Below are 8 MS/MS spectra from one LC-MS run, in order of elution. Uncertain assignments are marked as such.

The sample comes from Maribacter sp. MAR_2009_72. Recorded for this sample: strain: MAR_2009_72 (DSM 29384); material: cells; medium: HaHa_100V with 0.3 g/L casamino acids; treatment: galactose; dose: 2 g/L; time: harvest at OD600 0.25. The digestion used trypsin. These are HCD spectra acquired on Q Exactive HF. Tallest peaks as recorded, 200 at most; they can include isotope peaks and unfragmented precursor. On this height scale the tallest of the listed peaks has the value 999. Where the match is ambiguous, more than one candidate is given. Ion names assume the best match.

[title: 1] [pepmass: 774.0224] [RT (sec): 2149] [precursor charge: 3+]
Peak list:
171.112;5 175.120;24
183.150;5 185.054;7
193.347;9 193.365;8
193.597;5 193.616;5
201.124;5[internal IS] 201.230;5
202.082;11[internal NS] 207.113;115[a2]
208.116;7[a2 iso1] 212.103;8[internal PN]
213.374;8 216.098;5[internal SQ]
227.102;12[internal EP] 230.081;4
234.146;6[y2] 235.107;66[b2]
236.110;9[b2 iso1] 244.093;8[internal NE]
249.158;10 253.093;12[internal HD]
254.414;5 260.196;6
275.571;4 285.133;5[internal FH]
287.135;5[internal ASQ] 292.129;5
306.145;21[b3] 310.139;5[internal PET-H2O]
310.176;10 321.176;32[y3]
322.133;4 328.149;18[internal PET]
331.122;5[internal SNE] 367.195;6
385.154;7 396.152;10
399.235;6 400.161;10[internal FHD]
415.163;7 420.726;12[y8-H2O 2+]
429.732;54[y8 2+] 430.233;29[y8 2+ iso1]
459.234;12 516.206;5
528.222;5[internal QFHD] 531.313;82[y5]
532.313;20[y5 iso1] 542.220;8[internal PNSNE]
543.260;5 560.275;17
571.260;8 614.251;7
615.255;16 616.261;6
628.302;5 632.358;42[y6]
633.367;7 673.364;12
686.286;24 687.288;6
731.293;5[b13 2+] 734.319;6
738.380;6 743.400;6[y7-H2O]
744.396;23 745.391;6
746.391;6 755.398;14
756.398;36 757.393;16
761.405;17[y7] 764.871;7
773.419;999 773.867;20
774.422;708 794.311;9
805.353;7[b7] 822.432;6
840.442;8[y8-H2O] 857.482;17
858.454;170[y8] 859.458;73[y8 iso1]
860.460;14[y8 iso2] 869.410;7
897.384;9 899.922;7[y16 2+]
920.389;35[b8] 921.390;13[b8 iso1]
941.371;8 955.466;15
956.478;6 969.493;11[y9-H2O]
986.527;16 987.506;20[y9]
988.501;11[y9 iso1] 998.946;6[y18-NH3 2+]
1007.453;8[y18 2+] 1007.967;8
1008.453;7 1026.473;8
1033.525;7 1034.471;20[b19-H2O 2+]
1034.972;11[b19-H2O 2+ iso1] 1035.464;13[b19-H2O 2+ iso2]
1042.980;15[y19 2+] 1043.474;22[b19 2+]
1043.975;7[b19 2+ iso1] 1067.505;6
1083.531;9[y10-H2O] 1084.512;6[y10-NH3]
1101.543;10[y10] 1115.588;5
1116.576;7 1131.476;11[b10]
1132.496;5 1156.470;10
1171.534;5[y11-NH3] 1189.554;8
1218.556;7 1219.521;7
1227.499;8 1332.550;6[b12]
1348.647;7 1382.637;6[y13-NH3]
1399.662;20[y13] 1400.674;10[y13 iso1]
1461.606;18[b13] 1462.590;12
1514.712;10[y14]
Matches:
1. AYASQFHDPNSNEPETPISSK selected as M+1, firm, 99%
Chemical formula: C100H147N27O37
Explained intensity: 34%
Precursor neutral mass: 2319.045 Da (M+1 peak)

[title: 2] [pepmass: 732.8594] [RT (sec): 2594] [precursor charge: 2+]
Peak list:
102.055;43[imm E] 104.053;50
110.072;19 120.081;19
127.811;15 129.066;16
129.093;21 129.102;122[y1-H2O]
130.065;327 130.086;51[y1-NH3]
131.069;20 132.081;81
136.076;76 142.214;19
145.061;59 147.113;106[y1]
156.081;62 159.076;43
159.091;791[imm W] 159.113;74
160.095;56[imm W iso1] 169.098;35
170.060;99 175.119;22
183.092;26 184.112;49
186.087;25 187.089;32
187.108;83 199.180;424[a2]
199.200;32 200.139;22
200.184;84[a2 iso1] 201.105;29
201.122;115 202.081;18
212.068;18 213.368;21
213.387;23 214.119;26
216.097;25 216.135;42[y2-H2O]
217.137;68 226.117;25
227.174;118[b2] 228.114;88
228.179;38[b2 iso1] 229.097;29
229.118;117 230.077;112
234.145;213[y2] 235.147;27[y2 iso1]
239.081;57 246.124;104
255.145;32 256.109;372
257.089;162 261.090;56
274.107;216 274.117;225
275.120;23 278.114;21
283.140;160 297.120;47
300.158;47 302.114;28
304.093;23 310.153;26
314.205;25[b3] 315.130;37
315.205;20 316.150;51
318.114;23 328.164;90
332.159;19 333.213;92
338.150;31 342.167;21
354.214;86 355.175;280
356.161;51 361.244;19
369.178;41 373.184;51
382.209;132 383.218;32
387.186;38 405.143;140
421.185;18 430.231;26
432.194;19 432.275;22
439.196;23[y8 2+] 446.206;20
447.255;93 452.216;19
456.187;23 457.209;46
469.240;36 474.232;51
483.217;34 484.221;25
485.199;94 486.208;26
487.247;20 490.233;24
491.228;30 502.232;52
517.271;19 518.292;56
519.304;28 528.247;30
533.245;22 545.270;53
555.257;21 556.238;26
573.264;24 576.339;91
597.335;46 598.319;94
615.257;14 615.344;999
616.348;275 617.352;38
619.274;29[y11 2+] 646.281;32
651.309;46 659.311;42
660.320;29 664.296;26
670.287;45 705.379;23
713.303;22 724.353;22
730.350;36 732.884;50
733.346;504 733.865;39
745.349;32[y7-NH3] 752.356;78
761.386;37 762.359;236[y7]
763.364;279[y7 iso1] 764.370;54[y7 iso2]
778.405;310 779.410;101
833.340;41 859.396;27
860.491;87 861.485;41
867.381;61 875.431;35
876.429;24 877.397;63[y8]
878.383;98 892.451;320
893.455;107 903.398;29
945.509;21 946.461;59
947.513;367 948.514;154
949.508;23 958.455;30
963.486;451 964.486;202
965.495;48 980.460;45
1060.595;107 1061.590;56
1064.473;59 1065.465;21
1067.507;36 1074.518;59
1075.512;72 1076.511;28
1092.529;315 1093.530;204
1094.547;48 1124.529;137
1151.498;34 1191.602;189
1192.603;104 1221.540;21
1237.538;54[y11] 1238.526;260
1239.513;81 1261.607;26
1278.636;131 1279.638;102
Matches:
1. LISSWDPNSETSK selected as M+1, tentative, 45%
Precursor neutral mass: 1463.704 Da (M+1 peak)

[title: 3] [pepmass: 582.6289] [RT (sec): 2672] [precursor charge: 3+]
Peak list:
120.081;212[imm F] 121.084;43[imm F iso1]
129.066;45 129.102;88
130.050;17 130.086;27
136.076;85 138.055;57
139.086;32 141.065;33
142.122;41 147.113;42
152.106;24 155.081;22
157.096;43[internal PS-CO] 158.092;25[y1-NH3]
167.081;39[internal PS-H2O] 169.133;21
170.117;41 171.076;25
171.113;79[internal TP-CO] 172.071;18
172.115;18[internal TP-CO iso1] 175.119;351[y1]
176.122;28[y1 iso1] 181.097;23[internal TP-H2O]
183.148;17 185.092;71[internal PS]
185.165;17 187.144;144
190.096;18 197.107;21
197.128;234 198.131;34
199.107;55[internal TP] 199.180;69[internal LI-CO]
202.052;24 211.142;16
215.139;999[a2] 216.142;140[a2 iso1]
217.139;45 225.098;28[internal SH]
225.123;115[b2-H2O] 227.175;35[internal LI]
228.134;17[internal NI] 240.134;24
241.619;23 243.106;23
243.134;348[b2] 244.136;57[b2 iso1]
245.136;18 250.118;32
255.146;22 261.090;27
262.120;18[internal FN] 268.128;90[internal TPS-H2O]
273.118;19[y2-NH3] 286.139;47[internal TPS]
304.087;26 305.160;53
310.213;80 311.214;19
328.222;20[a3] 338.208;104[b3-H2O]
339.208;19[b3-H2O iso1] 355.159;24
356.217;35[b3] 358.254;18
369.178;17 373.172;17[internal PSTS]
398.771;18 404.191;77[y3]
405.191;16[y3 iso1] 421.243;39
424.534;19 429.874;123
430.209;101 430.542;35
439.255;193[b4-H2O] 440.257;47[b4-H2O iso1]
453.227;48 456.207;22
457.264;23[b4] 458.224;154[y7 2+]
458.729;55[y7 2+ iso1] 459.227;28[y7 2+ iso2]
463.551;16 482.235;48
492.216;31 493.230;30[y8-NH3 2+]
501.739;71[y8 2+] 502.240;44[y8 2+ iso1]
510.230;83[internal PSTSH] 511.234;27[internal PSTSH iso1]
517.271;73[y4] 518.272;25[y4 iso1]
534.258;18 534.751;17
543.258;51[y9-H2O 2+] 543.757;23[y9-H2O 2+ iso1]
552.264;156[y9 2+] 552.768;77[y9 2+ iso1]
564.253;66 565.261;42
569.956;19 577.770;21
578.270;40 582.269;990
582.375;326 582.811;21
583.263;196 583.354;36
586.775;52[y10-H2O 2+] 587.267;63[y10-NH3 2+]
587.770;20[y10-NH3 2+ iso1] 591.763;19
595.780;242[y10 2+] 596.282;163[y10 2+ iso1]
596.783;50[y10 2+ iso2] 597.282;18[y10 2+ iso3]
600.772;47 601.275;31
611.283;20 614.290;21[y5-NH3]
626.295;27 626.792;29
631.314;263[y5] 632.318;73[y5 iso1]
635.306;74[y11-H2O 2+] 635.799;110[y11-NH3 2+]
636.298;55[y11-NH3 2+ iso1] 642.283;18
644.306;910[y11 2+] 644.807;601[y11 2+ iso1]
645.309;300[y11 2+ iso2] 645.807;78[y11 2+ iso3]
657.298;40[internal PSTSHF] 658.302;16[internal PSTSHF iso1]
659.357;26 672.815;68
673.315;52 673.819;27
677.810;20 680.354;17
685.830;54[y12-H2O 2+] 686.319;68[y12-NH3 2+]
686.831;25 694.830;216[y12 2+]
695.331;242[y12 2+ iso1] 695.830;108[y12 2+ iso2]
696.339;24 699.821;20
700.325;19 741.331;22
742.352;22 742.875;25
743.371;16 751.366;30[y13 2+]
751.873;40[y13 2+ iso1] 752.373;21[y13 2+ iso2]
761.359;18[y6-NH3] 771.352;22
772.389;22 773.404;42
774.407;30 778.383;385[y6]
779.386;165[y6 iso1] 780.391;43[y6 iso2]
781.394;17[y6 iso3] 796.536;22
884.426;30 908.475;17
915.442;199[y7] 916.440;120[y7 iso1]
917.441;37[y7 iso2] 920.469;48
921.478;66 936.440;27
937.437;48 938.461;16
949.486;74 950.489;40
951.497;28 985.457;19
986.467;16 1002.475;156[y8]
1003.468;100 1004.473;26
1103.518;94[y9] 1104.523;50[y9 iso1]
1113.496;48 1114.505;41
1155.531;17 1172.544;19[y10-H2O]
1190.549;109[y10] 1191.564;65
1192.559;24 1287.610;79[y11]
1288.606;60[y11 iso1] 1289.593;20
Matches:
1. ELITPSTSHFNINDR selected as M+2, firm, 99%
Chemical formula: C75H118N22O26
Explained intensity: 65%
Precursor neutral mass: 1744.865 Da (M+2 peak)

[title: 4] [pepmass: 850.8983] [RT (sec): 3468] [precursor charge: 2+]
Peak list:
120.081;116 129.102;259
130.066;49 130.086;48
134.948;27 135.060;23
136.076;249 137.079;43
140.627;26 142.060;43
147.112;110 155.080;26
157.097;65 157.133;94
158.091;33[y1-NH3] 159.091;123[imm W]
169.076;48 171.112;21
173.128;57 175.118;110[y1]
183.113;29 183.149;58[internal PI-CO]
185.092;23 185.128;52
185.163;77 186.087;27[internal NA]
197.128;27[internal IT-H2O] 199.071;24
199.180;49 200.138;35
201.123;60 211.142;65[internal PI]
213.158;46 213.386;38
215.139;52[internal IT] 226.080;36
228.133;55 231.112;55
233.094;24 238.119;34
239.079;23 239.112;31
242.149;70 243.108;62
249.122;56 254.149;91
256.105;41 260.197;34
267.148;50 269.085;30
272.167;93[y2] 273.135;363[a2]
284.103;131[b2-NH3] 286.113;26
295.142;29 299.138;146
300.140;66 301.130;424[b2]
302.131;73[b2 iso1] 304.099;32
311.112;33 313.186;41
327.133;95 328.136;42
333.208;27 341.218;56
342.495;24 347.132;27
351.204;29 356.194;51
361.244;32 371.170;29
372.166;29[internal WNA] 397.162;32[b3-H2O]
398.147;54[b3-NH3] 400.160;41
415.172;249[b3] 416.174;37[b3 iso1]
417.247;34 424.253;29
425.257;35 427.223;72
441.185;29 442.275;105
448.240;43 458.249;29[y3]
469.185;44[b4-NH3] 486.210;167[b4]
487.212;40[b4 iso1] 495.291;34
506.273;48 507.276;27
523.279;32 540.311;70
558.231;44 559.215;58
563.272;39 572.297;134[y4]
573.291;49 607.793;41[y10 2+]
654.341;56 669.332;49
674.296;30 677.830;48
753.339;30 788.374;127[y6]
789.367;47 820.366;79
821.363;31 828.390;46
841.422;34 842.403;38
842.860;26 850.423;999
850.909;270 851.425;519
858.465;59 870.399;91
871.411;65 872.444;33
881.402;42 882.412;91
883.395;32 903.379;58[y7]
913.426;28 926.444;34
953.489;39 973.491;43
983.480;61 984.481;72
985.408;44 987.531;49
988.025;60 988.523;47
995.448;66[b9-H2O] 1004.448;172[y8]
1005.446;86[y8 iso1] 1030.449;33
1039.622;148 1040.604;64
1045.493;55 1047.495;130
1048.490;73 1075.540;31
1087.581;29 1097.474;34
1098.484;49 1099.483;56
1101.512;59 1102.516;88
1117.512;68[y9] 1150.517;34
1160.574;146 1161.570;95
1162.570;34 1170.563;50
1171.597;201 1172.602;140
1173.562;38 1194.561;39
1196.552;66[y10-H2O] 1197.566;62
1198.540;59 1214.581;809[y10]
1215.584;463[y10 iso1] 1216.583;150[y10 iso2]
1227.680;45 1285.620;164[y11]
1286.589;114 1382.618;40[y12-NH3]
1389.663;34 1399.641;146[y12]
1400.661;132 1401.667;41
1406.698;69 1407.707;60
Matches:
1. NWNAPITDTDNWPR selected as M+1, firm, 99%
Chemical formula: C75H106N22O24
Explained intensity: 34%
Precursor neutral mass: 1699.782 Da (M+1 peak)

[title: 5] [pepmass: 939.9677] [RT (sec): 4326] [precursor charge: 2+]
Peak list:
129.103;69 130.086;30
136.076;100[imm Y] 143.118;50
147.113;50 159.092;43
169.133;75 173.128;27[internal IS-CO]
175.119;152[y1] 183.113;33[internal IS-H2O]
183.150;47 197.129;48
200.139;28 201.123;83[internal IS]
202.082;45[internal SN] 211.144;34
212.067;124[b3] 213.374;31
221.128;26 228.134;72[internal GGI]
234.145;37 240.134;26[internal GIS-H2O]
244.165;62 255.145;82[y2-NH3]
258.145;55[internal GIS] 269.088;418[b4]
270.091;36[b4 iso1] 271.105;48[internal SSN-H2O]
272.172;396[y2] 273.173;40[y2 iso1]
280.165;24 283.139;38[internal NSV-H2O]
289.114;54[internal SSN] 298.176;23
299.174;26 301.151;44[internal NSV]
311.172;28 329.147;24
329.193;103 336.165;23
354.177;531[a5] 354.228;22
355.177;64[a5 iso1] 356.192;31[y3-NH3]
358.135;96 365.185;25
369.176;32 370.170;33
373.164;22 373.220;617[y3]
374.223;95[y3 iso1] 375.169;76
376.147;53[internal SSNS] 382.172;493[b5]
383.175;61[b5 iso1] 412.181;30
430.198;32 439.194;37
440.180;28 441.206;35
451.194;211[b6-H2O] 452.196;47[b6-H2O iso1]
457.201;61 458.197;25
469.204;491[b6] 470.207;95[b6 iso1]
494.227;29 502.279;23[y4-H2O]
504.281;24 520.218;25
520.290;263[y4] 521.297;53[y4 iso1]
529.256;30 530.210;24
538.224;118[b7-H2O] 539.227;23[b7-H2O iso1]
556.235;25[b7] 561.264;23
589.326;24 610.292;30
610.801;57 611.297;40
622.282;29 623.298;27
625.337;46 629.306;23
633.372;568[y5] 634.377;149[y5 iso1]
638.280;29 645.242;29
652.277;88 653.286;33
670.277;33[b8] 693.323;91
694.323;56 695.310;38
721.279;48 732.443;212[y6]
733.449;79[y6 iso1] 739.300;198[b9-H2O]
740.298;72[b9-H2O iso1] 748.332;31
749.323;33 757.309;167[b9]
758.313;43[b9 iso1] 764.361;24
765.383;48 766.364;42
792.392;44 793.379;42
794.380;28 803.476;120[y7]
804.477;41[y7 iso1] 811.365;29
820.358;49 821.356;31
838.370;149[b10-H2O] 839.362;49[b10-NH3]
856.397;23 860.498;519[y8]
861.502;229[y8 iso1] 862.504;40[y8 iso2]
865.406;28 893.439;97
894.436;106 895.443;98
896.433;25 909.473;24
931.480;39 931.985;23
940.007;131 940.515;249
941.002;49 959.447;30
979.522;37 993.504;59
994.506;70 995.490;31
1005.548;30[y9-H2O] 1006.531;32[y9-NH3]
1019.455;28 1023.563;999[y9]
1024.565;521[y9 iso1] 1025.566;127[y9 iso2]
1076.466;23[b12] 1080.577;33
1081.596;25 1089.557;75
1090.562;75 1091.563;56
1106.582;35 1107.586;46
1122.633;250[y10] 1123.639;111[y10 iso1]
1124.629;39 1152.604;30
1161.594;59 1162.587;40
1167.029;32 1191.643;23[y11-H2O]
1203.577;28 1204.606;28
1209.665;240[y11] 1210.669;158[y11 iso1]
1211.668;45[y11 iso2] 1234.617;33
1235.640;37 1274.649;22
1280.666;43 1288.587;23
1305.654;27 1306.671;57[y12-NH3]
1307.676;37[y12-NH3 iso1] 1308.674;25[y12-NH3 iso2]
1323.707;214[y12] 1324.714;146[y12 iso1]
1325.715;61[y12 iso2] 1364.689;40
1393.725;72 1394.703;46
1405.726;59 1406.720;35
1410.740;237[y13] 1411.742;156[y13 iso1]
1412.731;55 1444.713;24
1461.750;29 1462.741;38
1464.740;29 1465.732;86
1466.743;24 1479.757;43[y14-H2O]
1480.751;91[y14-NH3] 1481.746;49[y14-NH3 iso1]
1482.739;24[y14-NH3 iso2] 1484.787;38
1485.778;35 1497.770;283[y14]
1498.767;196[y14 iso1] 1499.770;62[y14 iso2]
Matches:
1. GN[Ammonia-loss]GGISSNSVYGAVLFTPR, fair, 70%
Precursor neutral mass: 1877.921 Da

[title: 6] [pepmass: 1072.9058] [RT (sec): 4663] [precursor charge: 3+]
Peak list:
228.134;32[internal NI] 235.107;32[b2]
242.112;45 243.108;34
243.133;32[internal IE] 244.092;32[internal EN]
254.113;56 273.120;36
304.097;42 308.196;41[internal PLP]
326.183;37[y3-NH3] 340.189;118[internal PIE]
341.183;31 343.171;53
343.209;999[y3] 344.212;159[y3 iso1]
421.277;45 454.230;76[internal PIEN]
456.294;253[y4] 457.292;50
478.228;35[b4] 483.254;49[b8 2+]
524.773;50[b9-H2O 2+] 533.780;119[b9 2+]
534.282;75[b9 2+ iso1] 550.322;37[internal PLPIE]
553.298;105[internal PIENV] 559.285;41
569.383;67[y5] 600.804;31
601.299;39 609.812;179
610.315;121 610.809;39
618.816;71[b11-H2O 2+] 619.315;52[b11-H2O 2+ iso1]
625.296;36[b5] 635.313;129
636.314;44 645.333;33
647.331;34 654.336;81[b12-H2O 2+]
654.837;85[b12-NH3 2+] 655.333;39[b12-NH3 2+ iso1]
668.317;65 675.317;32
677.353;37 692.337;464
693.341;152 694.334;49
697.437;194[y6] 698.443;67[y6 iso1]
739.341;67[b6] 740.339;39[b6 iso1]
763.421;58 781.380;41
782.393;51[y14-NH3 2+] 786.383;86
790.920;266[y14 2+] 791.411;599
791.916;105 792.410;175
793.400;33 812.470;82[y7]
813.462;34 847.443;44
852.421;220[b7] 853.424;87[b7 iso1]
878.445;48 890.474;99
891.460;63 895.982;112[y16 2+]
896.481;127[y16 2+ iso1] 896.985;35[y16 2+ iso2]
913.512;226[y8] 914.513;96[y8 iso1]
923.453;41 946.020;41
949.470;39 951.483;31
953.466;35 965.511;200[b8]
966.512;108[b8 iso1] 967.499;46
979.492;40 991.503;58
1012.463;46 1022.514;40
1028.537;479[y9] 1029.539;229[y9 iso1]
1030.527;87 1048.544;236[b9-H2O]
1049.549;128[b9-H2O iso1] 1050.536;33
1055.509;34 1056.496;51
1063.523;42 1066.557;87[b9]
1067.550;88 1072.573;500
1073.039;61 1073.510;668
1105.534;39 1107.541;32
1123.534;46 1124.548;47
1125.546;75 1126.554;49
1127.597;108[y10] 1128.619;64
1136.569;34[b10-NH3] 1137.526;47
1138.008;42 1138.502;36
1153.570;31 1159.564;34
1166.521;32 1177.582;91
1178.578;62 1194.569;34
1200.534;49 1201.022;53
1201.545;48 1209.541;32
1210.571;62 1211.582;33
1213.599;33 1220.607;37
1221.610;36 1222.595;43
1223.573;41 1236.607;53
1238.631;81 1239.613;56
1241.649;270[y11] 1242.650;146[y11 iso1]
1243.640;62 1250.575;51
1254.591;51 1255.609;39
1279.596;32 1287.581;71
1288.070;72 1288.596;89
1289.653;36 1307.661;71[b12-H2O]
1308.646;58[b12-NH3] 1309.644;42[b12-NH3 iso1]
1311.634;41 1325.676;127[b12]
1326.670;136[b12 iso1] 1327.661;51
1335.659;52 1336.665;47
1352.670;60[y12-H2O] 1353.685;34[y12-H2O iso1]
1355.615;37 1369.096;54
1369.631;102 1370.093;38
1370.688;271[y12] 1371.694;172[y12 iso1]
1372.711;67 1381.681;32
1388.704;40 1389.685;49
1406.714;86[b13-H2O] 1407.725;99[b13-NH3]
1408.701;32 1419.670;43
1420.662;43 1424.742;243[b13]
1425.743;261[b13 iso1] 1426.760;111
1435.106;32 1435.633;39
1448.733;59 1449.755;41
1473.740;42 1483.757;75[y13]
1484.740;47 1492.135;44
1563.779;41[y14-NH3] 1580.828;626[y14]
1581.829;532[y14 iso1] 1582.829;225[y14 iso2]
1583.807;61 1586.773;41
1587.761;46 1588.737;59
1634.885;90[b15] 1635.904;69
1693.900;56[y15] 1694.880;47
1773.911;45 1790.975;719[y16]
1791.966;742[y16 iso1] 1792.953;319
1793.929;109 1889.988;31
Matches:
1. AYDKFNILTSTAVPLPIENVDTDQIIPAR selected as M+2, firm, 99%
Chemical formula: C145H232N36O46
Explained intensity: 55%
Precursor neutral mass: 3215.696 Da (M+2 peak)

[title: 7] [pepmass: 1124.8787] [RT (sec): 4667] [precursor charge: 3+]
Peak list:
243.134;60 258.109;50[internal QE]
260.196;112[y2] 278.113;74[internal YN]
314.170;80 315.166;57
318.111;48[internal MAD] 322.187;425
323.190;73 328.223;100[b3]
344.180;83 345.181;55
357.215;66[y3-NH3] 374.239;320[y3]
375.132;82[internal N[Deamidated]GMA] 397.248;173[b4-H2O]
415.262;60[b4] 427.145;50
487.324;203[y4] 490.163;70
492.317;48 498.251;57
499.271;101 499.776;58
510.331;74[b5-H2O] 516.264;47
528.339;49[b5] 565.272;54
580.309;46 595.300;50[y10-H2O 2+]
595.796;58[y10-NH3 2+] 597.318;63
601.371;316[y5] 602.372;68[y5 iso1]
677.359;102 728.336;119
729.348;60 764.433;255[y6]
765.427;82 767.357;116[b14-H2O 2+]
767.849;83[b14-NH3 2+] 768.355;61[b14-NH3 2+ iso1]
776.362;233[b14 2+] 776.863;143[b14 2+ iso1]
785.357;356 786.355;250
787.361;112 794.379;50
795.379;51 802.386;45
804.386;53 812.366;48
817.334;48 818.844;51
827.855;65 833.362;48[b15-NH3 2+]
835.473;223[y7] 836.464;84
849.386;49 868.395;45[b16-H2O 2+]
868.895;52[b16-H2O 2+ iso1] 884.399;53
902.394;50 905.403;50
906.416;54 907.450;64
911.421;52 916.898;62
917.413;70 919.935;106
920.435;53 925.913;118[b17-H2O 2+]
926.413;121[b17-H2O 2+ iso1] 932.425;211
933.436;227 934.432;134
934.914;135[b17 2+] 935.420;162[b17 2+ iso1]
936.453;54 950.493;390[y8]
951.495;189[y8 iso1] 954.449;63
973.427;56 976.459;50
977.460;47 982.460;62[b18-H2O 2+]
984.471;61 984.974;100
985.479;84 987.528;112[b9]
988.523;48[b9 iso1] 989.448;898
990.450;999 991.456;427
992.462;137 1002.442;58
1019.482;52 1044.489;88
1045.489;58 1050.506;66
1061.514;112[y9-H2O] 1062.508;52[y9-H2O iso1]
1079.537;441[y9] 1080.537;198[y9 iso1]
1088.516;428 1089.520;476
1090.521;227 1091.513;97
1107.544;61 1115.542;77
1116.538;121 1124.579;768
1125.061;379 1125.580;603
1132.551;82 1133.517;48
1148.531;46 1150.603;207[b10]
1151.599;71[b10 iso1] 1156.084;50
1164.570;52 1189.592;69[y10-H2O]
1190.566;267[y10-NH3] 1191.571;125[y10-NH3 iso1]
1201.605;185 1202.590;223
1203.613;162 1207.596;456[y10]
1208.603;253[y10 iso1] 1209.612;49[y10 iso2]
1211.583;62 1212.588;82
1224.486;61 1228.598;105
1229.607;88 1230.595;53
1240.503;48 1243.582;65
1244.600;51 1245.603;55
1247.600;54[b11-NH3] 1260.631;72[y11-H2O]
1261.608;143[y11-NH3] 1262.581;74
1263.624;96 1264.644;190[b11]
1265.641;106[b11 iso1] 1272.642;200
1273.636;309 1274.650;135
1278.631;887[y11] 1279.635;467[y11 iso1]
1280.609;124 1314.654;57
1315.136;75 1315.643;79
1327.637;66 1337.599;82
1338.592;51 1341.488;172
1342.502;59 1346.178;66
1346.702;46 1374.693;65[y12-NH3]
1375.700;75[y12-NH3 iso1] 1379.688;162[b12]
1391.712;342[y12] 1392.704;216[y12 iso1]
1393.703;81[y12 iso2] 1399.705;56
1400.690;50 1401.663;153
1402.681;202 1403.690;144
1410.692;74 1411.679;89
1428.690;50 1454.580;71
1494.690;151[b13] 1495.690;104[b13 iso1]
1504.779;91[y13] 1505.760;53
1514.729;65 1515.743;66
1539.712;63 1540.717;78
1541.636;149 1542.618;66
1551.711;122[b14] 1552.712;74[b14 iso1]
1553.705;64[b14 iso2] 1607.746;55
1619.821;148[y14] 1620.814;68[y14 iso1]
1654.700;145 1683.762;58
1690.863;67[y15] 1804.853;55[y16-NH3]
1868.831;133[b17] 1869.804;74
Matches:
1. TILSLTDKDYNDN[Deamidated]GMADLLAQEDAYNLNIK, good, 90%
Chemical formula: C145H230N36O54S
Mass error: +1.9 ppm
Explained intensity: 41%
Precursor neutral mass: 3371.614 Da

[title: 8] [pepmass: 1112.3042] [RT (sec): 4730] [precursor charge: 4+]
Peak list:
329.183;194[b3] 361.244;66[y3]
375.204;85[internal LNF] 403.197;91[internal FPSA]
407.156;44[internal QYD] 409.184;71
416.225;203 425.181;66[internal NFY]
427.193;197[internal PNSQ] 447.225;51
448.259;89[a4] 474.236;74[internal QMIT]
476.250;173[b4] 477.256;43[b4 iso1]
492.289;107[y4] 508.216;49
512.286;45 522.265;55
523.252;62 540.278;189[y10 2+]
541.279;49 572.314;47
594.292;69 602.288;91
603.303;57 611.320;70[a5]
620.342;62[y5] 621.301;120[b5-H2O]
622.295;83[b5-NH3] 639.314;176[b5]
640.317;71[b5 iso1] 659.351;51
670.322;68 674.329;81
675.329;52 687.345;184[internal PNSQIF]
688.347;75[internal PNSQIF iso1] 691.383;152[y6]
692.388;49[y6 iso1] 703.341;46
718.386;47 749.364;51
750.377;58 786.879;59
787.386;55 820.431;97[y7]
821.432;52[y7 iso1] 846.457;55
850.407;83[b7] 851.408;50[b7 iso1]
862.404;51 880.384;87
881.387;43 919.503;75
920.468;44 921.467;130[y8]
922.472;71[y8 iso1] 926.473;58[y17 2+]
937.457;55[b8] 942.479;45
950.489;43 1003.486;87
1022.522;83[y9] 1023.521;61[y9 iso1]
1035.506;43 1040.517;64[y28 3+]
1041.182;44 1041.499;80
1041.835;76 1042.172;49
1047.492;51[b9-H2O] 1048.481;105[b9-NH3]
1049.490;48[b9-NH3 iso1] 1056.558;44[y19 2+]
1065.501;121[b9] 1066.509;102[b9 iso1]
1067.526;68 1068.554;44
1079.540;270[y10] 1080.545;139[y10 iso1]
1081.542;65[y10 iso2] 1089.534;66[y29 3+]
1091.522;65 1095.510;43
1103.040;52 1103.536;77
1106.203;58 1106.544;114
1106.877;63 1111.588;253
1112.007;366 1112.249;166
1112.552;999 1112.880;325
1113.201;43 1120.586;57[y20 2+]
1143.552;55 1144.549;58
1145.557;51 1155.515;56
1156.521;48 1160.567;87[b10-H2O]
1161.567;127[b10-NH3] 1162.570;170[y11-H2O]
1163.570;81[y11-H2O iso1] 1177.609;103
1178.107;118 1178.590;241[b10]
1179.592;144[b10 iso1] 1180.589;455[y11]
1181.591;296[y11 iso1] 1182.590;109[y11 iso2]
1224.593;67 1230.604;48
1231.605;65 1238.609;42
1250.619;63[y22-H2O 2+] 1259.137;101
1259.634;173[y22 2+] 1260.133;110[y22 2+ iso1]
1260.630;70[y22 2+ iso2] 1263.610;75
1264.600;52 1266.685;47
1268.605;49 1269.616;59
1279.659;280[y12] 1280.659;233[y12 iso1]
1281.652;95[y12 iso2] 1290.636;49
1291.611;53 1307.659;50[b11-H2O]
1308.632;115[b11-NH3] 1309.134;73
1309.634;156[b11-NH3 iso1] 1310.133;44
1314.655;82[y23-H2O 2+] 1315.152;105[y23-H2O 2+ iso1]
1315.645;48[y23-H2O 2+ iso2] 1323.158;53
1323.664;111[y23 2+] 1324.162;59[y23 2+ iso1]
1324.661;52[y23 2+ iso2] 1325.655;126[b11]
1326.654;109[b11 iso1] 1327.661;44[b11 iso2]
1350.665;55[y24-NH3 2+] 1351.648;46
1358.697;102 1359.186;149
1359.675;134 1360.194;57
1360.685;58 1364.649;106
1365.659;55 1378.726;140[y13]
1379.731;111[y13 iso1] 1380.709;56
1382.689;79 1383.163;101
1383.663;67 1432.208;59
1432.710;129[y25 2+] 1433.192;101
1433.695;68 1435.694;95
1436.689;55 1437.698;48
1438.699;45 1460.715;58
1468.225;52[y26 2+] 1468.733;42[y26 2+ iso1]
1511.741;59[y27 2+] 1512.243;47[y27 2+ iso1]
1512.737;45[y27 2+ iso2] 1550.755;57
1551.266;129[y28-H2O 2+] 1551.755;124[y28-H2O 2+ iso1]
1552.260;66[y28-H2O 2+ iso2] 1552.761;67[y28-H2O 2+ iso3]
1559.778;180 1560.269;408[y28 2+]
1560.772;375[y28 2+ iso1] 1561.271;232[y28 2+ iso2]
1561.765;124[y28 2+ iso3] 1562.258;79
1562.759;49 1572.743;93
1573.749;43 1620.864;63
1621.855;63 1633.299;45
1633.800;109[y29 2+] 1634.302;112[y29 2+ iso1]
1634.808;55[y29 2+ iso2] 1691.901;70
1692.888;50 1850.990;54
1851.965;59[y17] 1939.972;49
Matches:
1. TLNFYPNSQIFPSAFAQYDQFLTEN[Deamidated]KVVTGTTEAQMITK selected as M+2, fair, 80%
Precursor neutral mass: 4445.188 Da (M+2 peak)